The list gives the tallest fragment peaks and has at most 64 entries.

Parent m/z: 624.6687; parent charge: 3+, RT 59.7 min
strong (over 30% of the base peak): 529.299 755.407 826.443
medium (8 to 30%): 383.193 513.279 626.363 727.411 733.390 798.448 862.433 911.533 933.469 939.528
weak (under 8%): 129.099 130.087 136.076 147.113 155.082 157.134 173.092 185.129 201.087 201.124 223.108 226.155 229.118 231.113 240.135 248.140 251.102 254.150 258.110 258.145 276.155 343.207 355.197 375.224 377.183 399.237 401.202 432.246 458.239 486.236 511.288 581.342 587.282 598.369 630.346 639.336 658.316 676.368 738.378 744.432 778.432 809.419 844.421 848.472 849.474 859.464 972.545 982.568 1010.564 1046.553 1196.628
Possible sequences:
#1 RLENLEAIAEGFPGVEK (confidence 99%)
Modifications: none | Elemental formula: C83H134N22O27 | Calculated mass: 1870.9789 Da | Mass error: +2.9 ppm | Matched intensity: 89% | Bonds covered: 14 of 16 | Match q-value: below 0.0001 | From protein: Ribonuclease Y (rny, A0A0B7GVG2) | Neutral mass: 1870.984 Da
Ions assigned:
y1-NH3	130.087
y1	147.113
int PG	155.082
int AI-CO	157.134
int EA-CO	173.092
int AI	185.129
int EA	201.087
int VE-CO	201.124
int VE	229.118
b4-H2O^2	248.140
int PGV	254.150
int AEG	258.110
y2-H2O	258.145
y2	276.155
y3	375.224
int PGVE	383.193
b3	399.237
y4	432.246
y5-H2O	511.288
b4	513.279
y5	529.299
a5	598.369
b5	626.363
y6	676.368
a6	727.411
y7	733.390
b6-NH3	738.378
b6	755.407
a7	798.448
b7-NH3	809.419
b7	826.443
y8-H2O	844.421
y8	862.433
a8	911.533
y9	933.469
b8	939.528
a9	982.568
b9	1010.564
y10	1046.553
b11	1196.628

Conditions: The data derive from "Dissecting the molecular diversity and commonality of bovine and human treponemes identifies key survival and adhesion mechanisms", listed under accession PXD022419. Recorded for this sample: organism: Treponema phagedenis; material: cell pellet. Digestion enzyme: trypsin. Note that the instrument was Q Exactive.